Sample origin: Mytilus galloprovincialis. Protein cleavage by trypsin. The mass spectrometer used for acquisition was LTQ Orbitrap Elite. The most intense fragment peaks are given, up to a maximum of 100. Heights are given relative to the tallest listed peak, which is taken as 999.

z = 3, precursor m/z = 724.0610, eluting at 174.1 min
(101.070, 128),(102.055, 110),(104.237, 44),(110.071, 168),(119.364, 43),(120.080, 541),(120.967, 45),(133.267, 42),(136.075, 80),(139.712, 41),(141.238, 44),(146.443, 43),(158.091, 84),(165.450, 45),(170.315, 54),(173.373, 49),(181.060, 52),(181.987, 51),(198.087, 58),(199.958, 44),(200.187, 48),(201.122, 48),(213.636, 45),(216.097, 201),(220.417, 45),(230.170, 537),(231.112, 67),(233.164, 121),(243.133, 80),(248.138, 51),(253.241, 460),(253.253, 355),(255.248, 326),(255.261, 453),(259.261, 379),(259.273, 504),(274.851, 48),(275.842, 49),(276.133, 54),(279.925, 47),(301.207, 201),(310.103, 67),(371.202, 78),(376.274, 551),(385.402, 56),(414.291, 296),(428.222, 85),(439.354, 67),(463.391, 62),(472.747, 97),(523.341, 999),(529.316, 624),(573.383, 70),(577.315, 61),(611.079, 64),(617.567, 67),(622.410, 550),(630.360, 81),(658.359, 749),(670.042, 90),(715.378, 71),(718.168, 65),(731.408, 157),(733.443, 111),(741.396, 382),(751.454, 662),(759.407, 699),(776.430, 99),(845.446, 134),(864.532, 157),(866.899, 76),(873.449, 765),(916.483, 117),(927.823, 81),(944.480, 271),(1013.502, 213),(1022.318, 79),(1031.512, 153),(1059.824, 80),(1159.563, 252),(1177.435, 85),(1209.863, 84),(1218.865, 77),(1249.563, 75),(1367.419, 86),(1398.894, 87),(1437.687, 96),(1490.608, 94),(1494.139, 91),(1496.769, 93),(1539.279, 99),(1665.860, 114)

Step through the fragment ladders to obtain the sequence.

The precursor appears at m/z 724.0610 with charge 3+; its neutral mass is 2169.161 Da.

y ladder from the C-terminus, baseline water + proton = 19.018:
y1 376.274: +357.256 = K(+229.16)
y2 523.341: +147.067 = F
y3 622.410: +99.069 = V
y4 751.454: +129.044 = E
y5 864.532: +113.078 = L/I
Final y -> MH+: 1305.64 = unidentified residues

The b ions, taken from the N-terminus, build up from a proton (1.007):
b1 301.207: +300.200 = A with the terminal +229.16
b2 414.291: +113.084 = L/I
b3 529.316: +115.025 = D
b4 658.359: +129.043 = E
b5 759.407: +101.048 = T
b6 873.449: +114.042 = N
b7 944.480: +71.031 = A
b8 1031.512: +87.032 = S
b9 1159.563: +128.051 = Q

b 1159.563 plus y 864.532 differs from the neutral mass plus two protons by 147.08 = F

The peptide in the match is (+229.16)-AIDETNASQFLEVFK(+229.16), at 2169.172 Da by calculation. The mass differences alone cannot distinguish L from I.

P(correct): 99%
Peak identities:
mz,ion
101.070,immonium Q
102.055,immonium E
120.080,immonium F
198.087,internal-TN-H2O
216.097,internal-TN
230.170,tag ion
243.133,internal-LE
248.138,internal-QF-CO
276.133,internal-QF
301.207,b1+
376.274,y1+
414.291,b2+
523.341,y2+
529.316,b3+
622.410,y3+
630.360,a4+
658.359,b4+
731.408,a5+
733.443,y4-H2O+
741.396,b5-H2O+
751.454,y4+
759.407,b5+
864.532,y5+
873.449,b6+
944.480,b7+
1013.502,b8-H2O+
1031.512,b8+
1159.563,b9+